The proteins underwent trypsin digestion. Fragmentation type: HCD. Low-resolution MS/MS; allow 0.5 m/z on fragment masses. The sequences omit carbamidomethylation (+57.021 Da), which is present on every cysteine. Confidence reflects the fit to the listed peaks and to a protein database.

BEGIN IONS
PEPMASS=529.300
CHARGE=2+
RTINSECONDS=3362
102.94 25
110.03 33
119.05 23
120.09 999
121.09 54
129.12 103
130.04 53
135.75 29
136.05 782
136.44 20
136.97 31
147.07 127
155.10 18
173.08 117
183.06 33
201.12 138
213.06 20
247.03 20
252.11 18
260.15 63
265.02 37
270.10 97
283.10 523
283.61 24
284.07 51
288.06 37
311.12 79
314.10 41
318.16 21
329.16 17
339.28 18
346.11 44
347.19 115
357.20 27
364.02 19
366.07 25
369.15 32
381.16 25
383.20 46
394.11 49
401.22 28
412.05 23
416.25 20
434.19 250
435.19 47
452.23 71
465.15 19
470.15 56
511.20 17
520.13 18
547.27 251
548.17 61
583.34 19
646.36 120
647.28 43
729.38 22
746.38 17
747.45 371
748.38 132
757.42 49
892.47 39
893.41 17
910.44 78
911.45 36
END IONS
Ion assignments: {"y1-H2O": 129.12, "immonium Y": 136.05, "y1": 147.07, "y2": 260.15, "a2": 283.10, "b2": 311.12, "y3": 347.19, "b3-H2O": 394.11, "b3": 412.05, "y4-H2O": 416.25, "y4": 434.19, "y4 M+1": 435.19, "b4": 511.20, "y5": 547.27, "y5 M+1": 548.17, "y6": 646.36, "y6 M+1": 647.28, "y7-H2O": 729.38, "y7": 747.45, "y7 M+1": 748.38, "y8-H2O": 892.47, "y8": 910.44, "b8": 911.45}
Peptide call: FYTVISSLK
Posterior probability: 99%
Close rivals: none close
Molecular formula: C51H80N10O14
Calculated mass: 1056.5855 Da
Intensity explained: 57%
Cleavages seen: 8 of 8
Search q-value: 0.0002
Measured neutral mass: 1056.585 Da
Order not fixed by the main ion series: none